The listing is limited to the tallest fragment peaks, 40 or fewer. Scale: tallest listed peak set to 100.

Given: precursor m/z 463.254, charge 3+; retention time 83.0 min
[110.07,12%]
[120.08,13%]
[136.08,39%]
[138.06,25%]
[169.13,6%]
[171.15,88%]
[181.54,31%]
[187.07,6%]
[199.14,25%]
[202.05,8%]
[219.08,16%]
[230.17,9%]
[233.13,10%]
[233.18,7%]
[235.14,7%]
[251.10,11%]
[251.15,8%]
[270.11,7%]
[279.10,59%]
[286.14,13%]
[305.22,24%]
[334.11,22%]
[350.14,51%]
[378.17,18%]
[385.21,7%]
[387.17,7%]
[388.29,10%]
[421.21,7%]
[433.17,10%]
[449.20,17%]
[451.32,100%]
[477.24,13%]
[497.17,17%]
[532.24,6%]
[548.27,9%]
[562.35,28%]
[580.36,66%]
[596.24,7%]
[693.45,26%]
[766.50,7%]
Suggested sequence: VVYDAM[Oxidation]IEK[TMTpro] - 99%
Bond coverage: 6 of 8
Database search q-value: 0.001
Source protein: Receptor-type tyrosine-protein phosphatase zeta (Ptprz1, B9EKR1)
Residues: 337-345
Observed mass: 1386.740 Da
Residues the ladder does not order: Y3-D4
Annotation: 451.32 is y1, 171.15 is a2, 580.36 is y2, 279.10 is int YD, 350.14 is int YDA, 136.08 is Imm-Y, 562.35 is y2-18, 693.45 is y3, 199.14 is b2, 305.22 is tag ion, 334.11 is int DAM[Oxidation], 378.17 is int VYD, 497.17 is int YDAM[Oxidation], 449.20 is int VYDA, 219.08 is int AM[Oxidation], 477.24 is b4, 251.10 is int YD-28, 548.27 is b5, 187.07 is int DA

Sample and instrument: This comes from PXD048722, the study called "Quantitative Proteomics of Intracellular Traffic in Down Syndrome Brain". Sample origin: Mus musculus. Cortex synaptic (Triton-insoluble) fraction; urea/thiourea extraction, barocycler trypsin digestion, TMTpro 16plex labelling, high-pH reversed-phase fractionation with concatenation; nanoLC C18 on Orbitrap Eclipse with FAIMS (CV -45/-60/-75), HCD MS2. Conditions of this sample: strain: Ts65Dn x B6C3F1 offspring; material: cerebral cortex synaptic fraction; extract: Triton-insoluble synaptic fraction. Proteolysis was carried out with trypsin.